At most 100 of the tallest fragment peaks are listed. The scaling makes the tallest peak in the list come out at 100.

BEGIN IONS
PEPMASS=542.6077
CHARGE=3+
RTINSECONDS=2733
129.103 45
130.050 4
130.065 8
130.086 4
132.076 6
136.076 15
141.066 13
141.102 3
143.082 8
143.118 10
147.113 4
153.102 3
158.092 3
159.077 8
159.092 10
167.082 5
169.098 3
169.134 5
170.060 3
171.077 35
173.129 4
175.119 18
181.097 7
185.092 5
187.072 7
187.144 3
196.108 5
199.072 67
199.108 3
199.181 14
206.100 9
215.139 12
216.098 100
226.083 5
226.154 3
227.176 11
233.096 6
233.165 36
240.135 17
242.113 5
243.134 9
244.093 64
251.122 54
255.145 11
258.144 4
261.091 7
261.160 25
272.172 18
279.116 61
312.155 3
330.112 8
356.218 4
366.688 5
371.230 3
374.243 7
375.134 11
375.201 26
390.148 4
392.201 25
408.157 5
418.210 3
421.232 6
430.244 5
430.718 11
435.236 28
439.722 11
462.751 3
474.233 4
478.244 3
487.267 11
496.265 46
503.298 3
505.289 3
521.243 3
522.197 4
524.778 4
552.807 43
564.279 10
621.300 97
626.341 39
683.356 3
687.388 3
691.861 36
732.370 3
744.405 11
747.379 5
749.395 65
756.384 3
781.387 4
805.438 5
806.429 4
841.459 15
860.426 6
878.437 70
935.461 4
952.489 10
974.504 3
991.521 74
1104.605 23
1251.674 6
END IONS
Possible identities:
#1 [Carbamidomethyl]-GEMFILEKGEYPR: likely, 70%
#2 GE[Carbamidomethyl]MFILEKGEYPR: unlikely, 10%
#3 other: unlikely, 20%
The site of the modification is ambiguous.
Fragment ions under the best match:
ion	m/z
Imm-Y	136.08
y1-NH3	158.09
int GE-CO	159.08
y1	175.12
int GE	187.07
int IL-CO	199.18
int LE-CO	215.14
a2	216.10
b2-H2O	226.08
int IL	227.18
int EM-CO	233.10
int FI-CO	233.17
int EK-H2O	240.14
int LE	243.13
b2	244.09
int MF-CO	251.12
y2-NH3	255.15
int EK	258.14
int EM	261.09
int FI	261.16
y2	272.17
int MF	279.12
int ILE	356.22
y6-NH3²⁺	366.69
int LEK	371.23
int FIL	374.24
b3	375.13
y6²⁺	375.20
int EMF-H2O	390.15
int MFI	392.20
int EMF	408.16
y3-NH3	418.21
y7-H2O²⁺	430.72
y3	435.24
y7²⁺	439.72
y8²⁺	496.27
int MFIL	505.29
int EMFI	521.24
b4	522.20
y9²⁺	552.81
y4	564.28
y5	621.30
y10²⁺	626.34
y11²⁺	691.86
y6-NH3	732.37
y12-H2O²⁺	747.38
y6	749.40
y12²⁺	756.38
y7-H2O	860.43
y7	878.44
y8-NH3	974.50
y8	991.52
y9	1104.61
y10	1251.67

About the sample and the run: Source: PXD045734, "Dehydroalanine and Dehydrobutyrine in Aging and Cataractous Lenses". The sample was sourced from Homo sapiens. The sample: material: lens fiber cells; extract: urea-insoluble fraction; lens region: inner nucleus. Digestion: trypsin. Spectra were recorded on Q Exactive using HCD fragmentation.